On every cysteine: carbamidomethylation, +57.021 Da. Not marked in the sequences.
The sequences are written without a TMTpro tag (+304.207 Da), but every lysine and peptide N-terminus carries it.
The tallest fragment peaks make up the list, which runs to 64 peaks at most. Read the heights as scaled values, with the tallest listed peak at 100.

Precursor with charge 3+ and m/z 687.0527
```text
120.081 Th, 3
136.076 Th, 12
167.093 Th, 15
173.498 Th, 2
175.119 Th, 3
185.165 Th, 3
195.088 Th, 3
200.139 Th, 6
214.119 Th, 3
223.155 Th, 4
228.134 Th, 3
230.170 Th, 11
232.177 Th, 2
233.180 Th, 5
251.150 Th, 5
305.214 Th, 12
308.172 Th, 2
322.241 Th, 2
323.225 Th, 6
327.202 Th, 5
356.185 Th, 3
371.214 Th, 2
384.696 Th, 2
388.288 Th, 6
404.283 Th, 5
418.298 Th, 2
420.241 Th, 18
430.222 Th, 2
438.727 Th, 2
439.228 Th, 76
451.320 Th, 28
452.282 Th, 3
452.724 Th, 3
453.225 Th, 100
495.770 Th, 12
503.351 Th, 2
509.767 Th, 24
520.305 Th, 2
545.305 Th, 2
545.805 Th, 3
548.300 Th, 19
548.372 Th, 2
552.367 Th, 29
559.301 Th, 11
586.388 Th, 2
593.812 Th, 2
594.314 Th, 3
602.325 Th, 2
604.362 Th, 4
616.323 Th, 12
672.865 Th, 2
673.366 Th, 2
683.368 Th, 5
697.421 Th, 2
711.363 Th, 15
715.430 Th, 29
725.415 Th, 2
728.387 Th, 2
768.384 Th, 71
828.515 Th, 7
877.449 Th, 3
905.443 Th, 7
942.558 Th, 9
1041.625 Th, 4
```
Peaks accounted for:
mz,ion
451.320,y1 +K
552.367,y2 +T
715.430,y3 +Y
828.515,y4 +I
942.558,y5 +N
1041.625,y6 +V
420.241,b1 +D
548.300,b2 +Q
711.363,b3 +Y
768.384,b4 +G
905.443,b5 +H
453.225,b5++
509.767,b6++ +L
559.301,b7++ +V
616.323,b8++ +N
672.865,b9++ +I
697.421,y3-H2O
520.305,a2
683.368,a3
877.449,a5
167.093,int. GH-CO
195.088,int. GH
200.139,int. NI-CO
214.119,int. VN
223.155,int. HL-CO
228.134,int. NI
251.150,int. HL
308.172,int. GHL
327.202,int. LVN
136.076,imm. Y
305.214,intact tag
673.366,b9++ iso1
Candidates, best first:
- DQYGHLVNIYTK (almost certain, 99%)
Modified residues: only the fixed ones | Elemental formula: C82[13C]14H149N19[15N]4O26 | Bonds covered: 11 of 11 | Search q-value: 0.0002 | Measured neutral mass: 2058.136 Da | Order not shown by the fragments: none

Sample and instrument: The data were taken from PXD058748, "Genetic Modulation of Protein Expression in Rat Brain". The sample is from Rattus norvegicus. The enzyme used for digestion was trypsin. How were the spectra acquired? On Orbitrap Fusion, using HCD.